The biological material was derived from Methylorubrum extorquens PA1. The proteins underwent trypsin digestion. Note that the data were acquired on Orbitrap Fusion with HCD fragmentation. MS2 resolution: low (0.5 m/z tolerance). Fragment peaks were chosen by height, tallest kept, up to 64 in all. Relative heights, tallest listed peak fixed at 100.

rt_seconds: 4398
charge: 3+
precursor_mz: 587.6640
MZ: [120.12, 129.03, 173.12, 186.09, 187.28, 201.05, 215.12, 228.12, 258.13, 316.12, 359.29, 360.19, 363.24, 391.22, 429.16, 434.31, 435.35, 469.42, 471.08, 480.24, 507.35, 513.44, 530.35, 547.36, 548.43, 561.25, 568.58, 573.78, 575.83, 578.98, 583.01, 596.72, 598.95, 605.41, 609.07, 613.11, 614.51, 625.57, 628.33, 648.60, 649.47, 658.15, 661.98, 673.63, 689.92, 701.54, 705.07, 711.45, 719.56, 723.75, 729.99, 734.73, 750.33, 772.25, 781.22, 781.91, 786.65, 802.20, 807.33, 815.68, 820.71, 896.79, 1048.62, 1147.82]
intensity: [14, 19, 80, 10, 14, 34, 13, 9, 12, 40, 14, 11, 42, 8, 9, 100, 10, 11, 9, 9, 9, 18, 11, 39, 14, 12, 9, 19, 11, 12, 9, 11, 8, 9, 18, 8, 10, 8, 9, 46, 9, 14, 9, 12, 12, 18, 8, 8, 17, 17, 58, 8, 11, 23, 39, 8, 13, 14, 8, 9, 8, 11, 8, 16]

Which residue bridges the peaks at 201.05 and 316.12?
The distance between the peaks is 115.07, which fits the residue mass of aspartate (D), 115.03.

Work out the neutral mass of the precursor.
The expression (m/z − 1.00728) × 3 evaluates to 1759.970 Da.

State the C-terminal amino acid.
Arginine, written R.

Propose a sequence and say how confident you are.
SLDLGKVDLTATLASTR [0.99]

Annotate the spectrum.
173.12 [a2], 201.05 [b2], 258.13 [y2-H2O], 316.12 [b3], 363.24 [y3], 429.16 [b4], 434.31 [y4], 435.35 [y4 iso1], 530.35 [y5-NH3], 547.36 [y5], 548.43 [y5 iso1], 598.95 [b12-H2O++], 614.51 [b6], 648.60 [y6], 649.47 [y6 iso1], 701.54 [y7-H2O], 719.56 [y7], 723.75 [y14++], 781.22 [y15++], 1048.62 [y10], 1147.82 [y11]

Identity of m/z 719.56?
It is y7 at m/z 719.56: the last 7 residues (ATLASTR), charge 1+.

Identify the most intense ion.
Ion: y4. m/z: 434.31. Corresponds to the last 4 residues (ASTR), charge 1+.

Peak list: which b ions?
b2, b3, b4 and b6.